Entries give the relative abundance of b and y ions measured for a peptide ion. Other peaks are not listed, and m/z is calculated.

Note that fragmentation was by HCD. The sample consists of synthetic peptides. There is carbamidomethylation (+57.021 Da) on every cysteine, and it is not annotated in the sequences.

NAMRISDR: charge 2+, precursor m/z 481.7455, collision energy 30
{788.3719, 88} <b7>
{673.3450, 3} <b6>
{586.3130, 3} <b5>
{490.2620, 18} <y4>
{473.2289, 88} <b4>
{424.7240, 2} <y7^2>
{389.2054, 7} <y6^2>
{377.1779, 12} <y3>
{317.1278, 4} <b3>
{186.0873, 17} <b2>
{175.1190, 100} <y1>

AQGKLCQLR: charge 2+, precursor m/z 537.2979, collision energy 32
{874.4927, 100} <y7>
{817.4713, 12} <y6>
{689.3763, 83} <y5>
{576.2922, 47} <y4>
{501.7793, 9} <y8^2>
{498.3035, 5} <b5>
{437.7500, 42} <y7^2>
{416.2616, 5} <y3>
{409.2393, 12} <y6^2>
{288.2030, 6} <y2>
{257.1244, 5} <b3>
{200.1030, 41} <b2>
{175.1190, 39} <y1>

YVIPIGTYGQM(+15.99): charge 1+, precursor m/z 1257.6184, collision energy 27
{1092.5724, 3} <b10>
{995.4866, 13} <y9>
{964.5139, 2} <b9>
{907.4924, 6} <b8>
{882.4026, 100} <y8>
{785.3498, 2} <y7>
{744.4291, 4} <b7>
{672.2657, 18} <y6>
{643.3813, 1} <b6>
{615.2443, 5} <y5>
{586.3599, 1} <b5>
{514.1966, 12} <y4>
{473.2758, 4} <b4>
{376.2231, 2} <b3>
{351.1333, 6} <y3>
{294.1118, 4} <y2>
{263.1390, 4} <b2>
{166.0532, 2} <y1>

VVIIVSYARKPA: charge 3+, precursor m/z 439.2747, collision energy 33
{1004.5887, 13} <y9>
{891.5047, 87} <y8>
{792.4363, 100} <y7>
{705.4042, 33} <y6>
{608.8743, 2} <y11^2>
{559.3400, 15} <y10^2>
{542.3409, 20} <y5>
{502.7980, 27} <y9^2>
{471.3038, 5} <y4>
{446.2560, 52} <y8^2>
{425.3122, 1} <b4>
{396.7218, 28} <y7^2>
{353.2057, 8} <y6^2>
{315.2027, 4} <y3>
{312.2282, 5} <b3>
{271.6741, 1} <y5^2>
{199.1441, 61} <b2>
{187.1077, 31} <y2>

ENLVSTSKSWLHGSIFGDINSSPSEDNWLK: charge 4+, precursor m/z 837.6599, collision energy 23
{1180.5795, 11} <b22^2>
{1162.5375, 14} <y10>
{1137.0635, 6} <b21^2>
{1093.5475, 14} <b20^2>
{1075.5055, 13} <y9>
{1036.5260, 37} <b19^2>
{1035.5156, 6} <y28^3>
{988.4734, 100} <y8>
{979.9839, 47} <b18^2>
{922.4705, 11} <b17^2>
{893.9598, 6} <b16^2>
{891.4207, 15} <y7>
{820.4255, 16} <b15^2>
{819.7397, 11} <b23^3>
{804.3887, 6} <y6>
{758.3781, 31} <b21^3>
{731.3570, 3} <b7>
{691.3531, 7} <b19^3>
{675.3461, 6} <y5>
{653.6584, 9} <b18^3>
{638.7938, 2} <y11^2>
{581.7724, 4} <y10^2>
{538.2563, 21} <y9^2>
{494.7404, 98} <y8^2>
{456.2453, 6} <b4>
{357.1768, 11} <b3>
{260.1969, 6} <y2>
{244.0928, 7} <b2>
{147.1128, 9} <y1>

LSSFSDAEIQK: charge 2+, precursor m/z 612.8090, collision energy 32
{1111.5266, 51} <y10>
{1024.4945, 74} <y9>
{937.4625, 35} <y8>
{837.3625, 3} <b8>
{790.3941, 100} <y7>
{703.3621, 31} <y6>
{588.3351, 30} <y5>
{556.2669, 1} <y10^2>
{517.2980, 13} <y4>
{512.7509, 1} <y9^2>
{469.2349, 5} <y8^2>
{388.2554, 26} <y3>
{288.1554, 5} <b3>
{275.1714, 25} <y2>
{201.1234, 42} <b2>
{147.1128, 13} <y1>